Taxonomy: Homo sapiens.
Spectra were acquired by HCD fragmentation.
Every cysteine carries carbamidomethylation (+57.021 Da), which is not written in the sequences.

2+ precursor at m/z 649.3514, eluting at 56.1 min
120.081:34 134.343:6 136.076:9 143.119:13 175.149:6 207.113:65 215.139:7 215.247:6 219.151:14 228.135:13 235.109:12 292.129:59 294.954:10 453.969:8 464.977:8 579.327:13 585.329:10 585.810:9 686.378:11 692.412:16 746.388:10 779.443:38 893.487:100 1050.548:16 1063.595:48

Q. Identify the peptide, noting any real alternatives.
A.
1. SFGINSILYQR (prob. 99%)

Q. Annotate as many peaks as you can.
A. [(120.08, "Imm-F"), (136.08, "Imm-Y"), (207.11, "a2"), (228.14, "int. IN"), (235.11, "b2"), (292.13, "b3"), (579.33, "y4"), (692.41, "y5"), (779.44, "y6"), (893.49, "y7"), (1063.60, "y9")]

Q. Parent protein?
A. Mitotic spindle assembly checkpoint protein MAD2A (MAD2L1, Q13257), residues 25 to 35.

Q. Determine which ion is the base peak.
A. m/z 893.487 is y7: the last 7 residues (NSILYQR), charge 1+.